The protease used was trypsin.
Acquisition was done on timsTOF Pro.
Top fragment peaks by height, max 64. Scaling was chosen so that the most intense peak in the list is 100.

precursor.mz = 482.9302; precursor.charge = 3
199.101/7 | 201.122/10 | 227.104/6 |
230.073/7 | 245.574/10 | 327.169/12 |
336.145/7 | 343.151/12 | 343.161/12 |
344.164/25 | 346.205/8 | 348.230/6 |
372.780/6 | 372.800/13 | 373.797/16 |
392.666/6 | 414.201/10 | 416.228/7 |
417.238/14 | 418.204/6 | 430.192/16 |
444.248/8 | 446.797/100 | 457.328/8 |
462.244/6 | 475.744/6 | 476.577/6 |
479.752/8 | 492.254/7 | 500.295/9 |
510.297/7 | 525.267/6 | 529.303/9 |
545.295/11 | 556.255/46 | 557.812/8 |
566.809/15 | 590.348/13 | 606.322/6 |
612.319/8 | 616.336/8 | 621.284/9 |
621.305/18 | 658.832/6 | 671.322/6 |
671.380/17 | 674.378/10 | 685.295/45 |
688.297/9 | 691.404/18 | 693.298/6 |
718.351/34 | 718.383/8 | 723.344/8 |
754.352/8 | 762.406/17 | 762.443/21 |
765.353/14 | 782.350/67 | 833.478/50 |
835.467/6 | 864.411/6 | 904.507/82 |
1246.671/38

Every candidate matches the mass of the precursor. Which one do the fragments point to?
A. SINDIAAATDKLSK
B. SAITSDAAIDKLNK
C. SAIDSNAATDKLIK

A (SINDIAAATDKLSK).

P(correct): 99%
Matched peaks: 590.348 [y5], 691.404 [y6], 346.205 [y6++], 762.443 [y7], 833.478 [y8], 417.238 [y8++], 904.507 [y9], 566.809 [y11++], 1246.671 [y12], 416.228 [y12+++], 201.122 [b2], 430.192 [b4], 674.378 [y6-NH3], 444.248 [y9-NH3++], 500.295 [y10-H2O++], 557.812 [y11-H2O++], 671.380 [y13-H2O++], 525.267 [b5-H2O], 343.161 [internal IND]